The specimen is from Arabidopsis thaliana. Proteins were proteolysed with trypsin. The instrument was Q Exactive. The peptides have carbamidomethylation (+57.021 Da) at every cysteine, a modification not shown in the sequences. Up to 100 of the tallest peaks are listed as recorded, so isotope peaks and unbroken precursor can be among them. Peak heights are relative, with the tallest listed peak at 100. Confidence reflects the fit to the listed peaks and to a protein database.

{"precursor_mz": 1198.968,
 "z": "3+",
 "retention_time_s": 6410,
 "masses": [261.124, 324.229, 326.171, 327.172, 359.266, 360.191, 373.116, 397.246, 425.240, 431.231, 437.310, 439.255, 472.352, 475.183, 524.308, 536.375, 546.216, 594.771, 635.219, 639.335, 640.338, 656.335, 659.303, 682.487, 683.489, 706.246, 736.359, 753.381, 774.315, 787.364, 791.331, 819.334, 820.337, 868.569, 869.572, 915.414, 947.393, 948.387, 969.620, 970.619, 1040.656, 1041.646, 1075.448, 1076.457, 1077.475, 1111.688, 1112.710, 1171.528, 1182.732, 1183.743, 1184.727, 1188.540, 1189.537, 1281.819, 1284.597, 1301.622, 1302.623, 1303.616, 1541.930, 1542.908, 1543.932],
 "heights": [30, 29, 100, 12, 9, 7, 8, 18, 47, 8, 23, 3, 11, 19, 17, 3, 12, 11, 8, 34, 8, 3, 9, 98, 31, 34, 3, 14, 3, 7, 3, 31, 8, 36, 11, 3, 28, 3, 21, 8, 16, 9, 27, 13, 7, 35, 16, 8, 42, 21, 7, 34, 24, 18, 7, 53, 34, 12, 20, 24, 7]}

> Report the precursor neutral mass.
3593.882 Da = 3 × (m/z − 1.00728).

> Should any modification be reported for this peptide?
Negative.

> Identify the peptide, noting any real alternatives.
#1 CPDFDALQQLLPLDVVDNPYVAAATWPLLLVK - 99%

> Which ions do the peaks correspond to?
internal PLD (326.171), y6 (682.487), b11 (1301.622), internal PLDV (425.240), y11 (1182.732), y7 (868.569), y10 (1111.688), b10 (1188.540), b11 isotope (1302.623), b6 (706.246), internal PLDVVD (639.335), y6 isotope (683.489), b7 (819.334), internal PY (261.124), internal LLP (324.229), b8 (947.393), b9 (1075.448), b10 isotope (1189.537), internal LLPL (437.310), y11 isotope (1183.743), y8 (969.620), y14 (1541.930), internal PDFD (475.183), y12 (1281.819), internal PLDVV (524.308), y9 (1040.656), b9 isotope (1076.457), b11 2nd isotope (1303.616), internal PLD isotope (327.172), y7 isotope (869.572), y4 (472.352), y3 (359.266), internal PDFDAL (659.303), b7 isotope (820.337), b3 (373.116), internal PLDVVD isotope (640.338), y8 isotope (970.619), b5 (635.219), b10-NH3 (1171.528), internal PYVA (431.231), b11-NH3 (1284.597), internal PYV (360.191), internal LPLD (439.255)